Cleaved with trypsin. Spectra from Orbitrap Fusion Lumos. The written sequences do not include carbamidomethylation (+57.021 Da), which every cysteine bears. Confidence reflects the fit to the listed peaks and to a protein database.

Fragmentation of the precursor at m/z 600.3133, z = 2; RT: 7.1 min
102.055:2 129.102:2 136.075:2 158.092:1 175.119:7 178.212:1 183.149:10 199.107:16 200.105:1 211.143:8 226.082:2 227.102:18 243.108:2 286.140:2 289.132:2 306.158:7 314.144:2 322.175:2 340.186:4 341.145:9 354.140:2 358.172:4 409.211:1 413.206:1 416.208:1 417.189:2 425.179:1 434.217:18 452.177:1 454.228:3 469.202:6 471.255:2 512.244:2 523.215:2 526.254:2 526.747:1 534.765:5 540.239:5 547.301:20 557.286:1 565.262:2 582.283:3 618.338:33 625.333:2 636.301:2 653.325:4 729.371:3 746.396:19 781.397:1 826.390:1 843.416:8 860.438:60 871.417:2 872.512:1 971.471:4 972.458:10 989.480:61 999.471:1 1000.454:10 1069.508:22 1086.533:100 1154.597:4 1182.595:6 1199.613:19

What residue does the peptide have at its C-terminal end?
Arginine (R).

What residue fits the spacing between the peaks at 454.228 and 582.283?
The interval measures 128.055 and matches glutamine (Q), residue mass 128.059.

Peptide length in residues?
It has 10 residues.

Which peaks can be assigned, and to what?
102.055 [imm E], 158.092 [y1-NH3], 175.119 [y1], 183.149 [a2], 199.107 [int. PE-CO], 211.143 [b2], 227.102 [int. PE], 243.108 [int. NQ], 289.132 [y2-NH3], 306.158 [y2], 314.144 [int. NQA], 322.175 [b3-H2O], 340.186 [b3], 341.145 [int. PEN], 416.208 [y3-H2O], 417.189 [y3-NH3], 434.217 [y3], 454.228 [b4], 469.202 [int. PENQ], 534.765 [y9-H2O++], 540.239 [int. PENQA], 547.301 [y4], 565.262 [b5-NH3], 582.283 [b5], 618.338 [y5], 625.333 [a6], 636.301 [b6-NH3], 653.325 [b6], 729.371 [y6-NH3], 746.396 [y6], 843.416 [y7-NH3], 860.438 [y7], 971.471 [y8-H2O], 972.458 [y8-NH3], 989.480 [y8], 1069.508 [y9-NH3], 1086.533 [y9], 1199.613 [precursor]

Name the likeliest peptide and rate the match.
LPENQAIQMR
Assignment confidence: 0.99
Other contenders: none

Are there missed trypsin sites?
It has none.

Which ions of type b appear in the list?
b2, b3, b4, b5 and b6.

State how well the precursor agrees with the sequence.
Compared with the calculated m/z (600.3137), the error amounts to -0.7 ppm.